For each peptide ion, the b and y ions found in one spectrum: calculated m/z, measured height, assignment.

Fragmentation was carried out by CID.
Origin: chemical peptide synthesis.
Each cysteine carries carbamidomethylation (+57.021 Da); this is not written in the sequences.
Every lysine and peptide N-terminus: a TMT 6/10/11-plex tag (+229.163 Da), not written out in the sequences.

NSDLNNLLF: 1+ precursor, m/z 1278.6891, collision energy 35
MZ = 431.245, i = 2.0, ann = b(2)+
MZ = 546.272, i = 28.0, ann = b(3)+
MZ = 659.356, i = 8.0, ann = b(4)+
MZ = 773.399, i = 16.0, ann = b(5)+
MZ = 887.442, i = 47.0, ann = b(6)+
MZ = 1000.526, i = 87.0, ann = b(7)+
MZ = 1113.610, i = 100.0, ann = b(8)+

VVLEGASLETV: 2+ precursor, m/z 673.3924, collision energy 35
MZ = 219.134, i = 29.6, ann = y(2)+
MZ = 329.239, i = 7.4, ann = b(1)+
MZ = 348.177, i = 18.5, ann = y(3)+
MZ = 428.307, i = 18.5, ann = b(2)+
MZ = 461.261, i = 7.4, ann = y(4)+
MZ = 541.391, i = 29.6, ann = b(3)+
MZ = 548.293, i = 33.3, ann = y(5)+
MZ = 619.330, i = 3.7, ann = y(6)+
MZ = 727.455, i = 7.4, ann = b(5)+
MZ = 798.492, i = 81.5, ann = b(6)+
MZ = 805.394, i = 11.1, ann = y(8)+
MZ = 885.524, i = 40.7, ann = b(7)+
MZ = 918.478, i = 11.1, ann = y(9)+
MZ = 998.608, i = 59.3, ann = b(8)+
MZ = 1017.546, i = 3.7, ann = y(10)+
MZ = 1127.651, i = 100.0, ann = b(9)+

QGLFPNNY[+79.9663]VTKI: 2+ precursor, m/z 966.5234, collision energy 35
MZ = 358.229, i = 10.0, ann = b(1)+
MZ = 415.250, i = 16.0, ann = b(2)+
MZ = 489.360, i = 7.0, ann = y(2)+
MZ = 528.334, i = 54.0, ann = b(3)+
MZ = 590.407, i = 11.0, ann = y(3)+
MZ = 629.326, i = 4.0, ann = y(8)++
MZ = 675.403, i = 94.0, ann = b(4)+
MZ = 689.476, i = 7.0, ann = y(4)+
MZ = 702.860, i = 2.0, ann = y(9)++
MZ = 759.402, i = 1.0, ann = y(10)++
MZ = 772.456, i = 3.0, ann = b(5)+
MZ = 787.913, i = 2.0, ann = y(11)++
MZ = 886.498, i = 15.0, ann = b(6)+
MZ = 900.976, i = 33.0, ann = b(11)++
MZ = 932.506, i = 7.0, ann = y(5)+
MZ = 1000.541, i = 4.0, ann = b(7)+
MZ = 1046.548, i = 8.0, ann = y(6)+
MZ = 1160.591, i = 16.0, ann = y(7)+
MZ = 1243.571, i = 3.0, ann = b(8)+
MZ = 1257.644, i = 100.0, ann = y(8)+
MZ = 1342.639, i = 7.0, ann = b(9)+
MZ = 1404.713, i = 23.0, ann = y(9)+
MZ = 1443.687, i = 3.0, ann = b(10)+
MZ = 1517.797, i = 3.0, ann = y(10)+
MZ = 1574.818, i = 11.0, ann = y(11)+

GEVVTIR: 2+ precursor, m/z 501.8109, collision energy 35
MZ = 175.119, i = 57.0, ann = y(1)+
MZ = 287.192, i = 5.0, ann = b(1)+
MZ = 288.203, i = 11.0, ann = y(2)+
MZ = 389.251, i = 7.0, ann = y(3)+
MZ = 416.234, i = 45.0, ann = b(2)+
MZ = 488.319, i = 9.0, ann = y(4)+
MZ = 515.303, i = 33.0, ann = b(3)+
MZ = 587.388, i = 38.0, ann = y(5)+
MZ = 614.371, i = 62.0, ann = b(4)+
MZ = 715.419, i = 100.0, ann = b(5)+
MZ = 716.430, i = 28.0, ann = y(6)+
MZ = 828.503, i = 46.0, ann = b(6)+

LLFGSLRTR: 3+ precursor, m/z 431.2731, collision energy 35
MZ = 175.119, i = 16.0, ann = y(1)+
MZ = 216.638, i = 1.0, ann = y(3)++
MZ = 273.180, i = 8.0, ann = y(4)++
MZ = 276.167, i = 21.0, ann = y(2)+
MZ = 316.696, i = 5.0, ann = y(5)++
MZ = 343.254, i = 32.0, ann = b(1)+
MZ = 345.206, i = 8.0, ann = y(6)++
MZ = 418.741, i = 8.0, ann = y(7)++
MZ = 456.338, i = 100.0, ann = b(2)+
MZ = 475.283, i = 33.0, ann = y(8)++
MZ = 508.826, i = 20.0, ann = b(7)++
MZ = 545.352, i = 16.0, ann = y(4)+
MZ = 559.350, i = 31.0, ann = b(8)++
MZ = 603.407, i = 24.0, ann = b(3)+
MZ = 632.384, i = 2.0, ann = y(5)+
MZ = 660.428, i = 23.0, ann = b(4)+
MZ = 689.405, i = 5.0, ann = y(6)+
MZ = 747.460, i = 14.0, ann = b(5)+
MZ = 836.474, i = 2.0, ann = y(7)+
MZ = 860.544, i = 2.0, ann = b(6)+

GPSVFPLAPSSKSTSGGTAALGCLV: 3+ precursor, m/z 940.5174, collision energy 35
MZ = 391.201, i = 1.0, ann = y(3)+
MZ = 448.222, i = 5.0, ann = y(4)+
MZ = 561.307, i = 7.0, ann = y(5)+
MZ = 570.345, i = 4.0, ann = b(4)+
MZ = 632.344, i = 9.0, ann = y(6)+
MZ = 703.381, i = 4.0, ann = y(7)+
MZ = 717.413, i = 12.0, ann = b(5)+
MZ = 775.924, i = 1.0, ann = y(14)++
MZ = 804.428, i = 12.0, ann = y(8)+
MZ = 813.985, i = 19.0, ann = b(12)++
MZ = 814.466, i = 15.0, ann = b(6)+
MZ = 819.440, i = 3.0, ann = y(15)++
MZ = 857.501, i = 19.0, ann = b(13)++
MZ = 861.450, i = 3.0, ann = y(9)+
MZ = 862.956, i = 1.0, ann = y(16)++
MZ = 908.024, i = 28.0, ann = b(14)++
MZ = 911.483, i = 24.0, ann = y(17)++
MZ = 918.471, i = 13.0, ann = y(10)+
MZ = 927.550, i = 5.0, ann = b(7)+
MZ = 951.540, i = 17.0, ann = b(15)++
MZ = 980.051, i = 6.0, ann = b(16)++
MZ = 998.587, i = 16.0, ann = b(8)+
MZ = 1005.503, i = 3.0, ann = y(11)+
MZ = 1008.562, i = 8.0, ann = b(17)++
MZ = 1052.069, i = 9.0, ann = y(20)++
MZ = 1059.086, i = 25.0, ann = b(18)++
MZ = 1094.604, i = 58.0, ann = b(19)++
MZ = 1095.640, i = 15.0, ann = b(9)+
MZ = 1106.551, i = 2.0, ann = y(12)+
MZ = 1125.604, i = 6.0, ann = y(21)++
MZ = 1130.123, i = 72.0, ann = b(20)++
MZ = 1186.665, i = 100.0, ann = b(21)++
MZ = 1193.583, i = 4.0, ann = y(13)+
MZ = 1215.176, i = 17.0, ann = b(22)++
MZ = 1295.191, i = 5.0, ann = b(23)++

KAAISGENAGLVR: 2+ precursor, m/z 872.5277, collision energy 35
MZ = 444.293, i = 3.0, ann = y(4)+
MZ = 493.824, i = 2.0, ann = b(6)++
MZ = 515.330, i = 5.0, ann = y(5)+
MZ = 558.345, i = 11.0, ann = b(7)++
MZ = 587.428, i = 42.0, ann = b(1)+
MZ = 615.366, i = 25.0, ann = b(8)++
MZ = 629.373, i = 40.0, ann = y(6)+
MZ = 650.885, i = 26.0, ann = b(9)++
MZ = 658.465, i = 18.0, ann = b(2)+
MZ = 679.396, i = 100.0, ann = b(10)++
MZ = 729.502, i = 28.0, ann = b(3)+
MZ = 735.938, i = 45.0, ann = b(11)++
MZ = 758.416, i = 5.0, ann = y(7)+
MZ = 785.472, i = 26.0, ann = b(12)++
MZ = 815.437, i = 15.0, ann = y(8)+
MZ = 842.586, i = 41.0, ann = b(4)+
MZ = 902.469, i = 33.0, ann = y(9)+
MZ = 929.618, i = 8.0, ann = b(5)+
MZ = 986.640, i = 5.0, ann = b(6)+
MZ = 1015.553, i = 18.0, ann = y(10)+
MZ = 1086.590, i = 29.0, ann = y(11)+
MZ = 1115.682, i = 31.0, ann = b(7)+
MZ = 1157.627, i = 62.0, ann = y(12)+
MZ = 1229.725, i = 10.0, ann = b(8)+
MZ = 1300.763, i = 7.0, ann = b(9)+
MZ = 1357.784, i = 6.0, ann = b(10)+
MZ = 1470.868, i = 11.0, ann = b(11)+
MZ = 1569.937, i = 22.0, ann = b(12)+

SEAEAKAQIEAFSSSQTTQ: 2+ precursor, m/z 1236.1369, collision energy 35
MZ = 446.245, i = 10.0, ann = b(2)+
MZ = 477.230, i = 3.0, ann = y(4)+
MZ = 517.282, i = 6.0, ann = b(3)+
MZ = 564.262, i = 3.0, ann = y(5)+
MZ = 646.325, i = 27.0, ann = b(4)+
MZ = 651.294, i = 4.0, ann = y(6)+
MZ = 693.903, i = 15.0, ann = b(9)++
MZ = 717.362, i = 10.0, ann = b(5)+
MZ = 738.326, i = 13.0, ann = y(7)+
MZ = 758.425, i = 37.0, ann = b(10)++
MZ = 793.943, i = 43.0, ann = b(11)++
MZ = 867.477, i = 39.0, ann = b(12)++
MZ = 877.960, i = 2.0, ann = y(14)++
MZ = 885.395, i = 14.0, ann = y(8)+
MZ = 910.993, i = 34.0, ann = b(13)++
MZ = 954.509, i = 18.0, ann = b(14)++
MZ = 956.432, i = 11.0, ann = y(9)+
MZ = 978.000, i = 2.0, ann = y(16)++
MZ = 998.025, i = 20.0, ann = b(15)++
MZ = 1013.518, i = 1.0, ann = y(17)++
MZ = 1062.055, i = 100.0, ann = b(16)++
MZ = 1074.620, i = 50.0, ann = b(6)+
MZ = 1078.039, i = 2.0, ann = y(18)++
MZ = 1085.475, i = 12.0, ann = y(10)+
MZ = 1112.578, i = 96.0, ann = b(17)++
MZ = 1145.657, i = 53.0, ann = b(7)+
MZ = 1163.102, i = 94.0, ann = b(18)++
MZ = 1198.559, i = 7.0, ann = y(11)+
MZ = 1273.715, i = 52.0, ann = b(8)+
MZ = 1326.617, i = 6.0, ann = y(12)+
MZ = 1386.799, i = 72.0, ann = b(9)+
MZ = 1397.654, i = 6.0, ann = y(13)+
MZ = 1515.842, i = 87.0, ann = b(10)+
MZ = 1586.879, i = 54.0, ann = b(11)+
MZ = 1733.947, i = 70.0, ann = b(12)+
MZ = 1754.912, i = 14.0, ann = y(14)+
MZ = 1820.979, i = 21.0, ann = b(13)+
MZ = 1825.949, i = 28.0, ann = y(15)+
MZ = 1908.011, i = 7.0, ann = b(14)+
MZ = 1954.992, i = 3.0, ann = y(16)+
MZ = 1995.043, i = 9.0, ann = b(15)+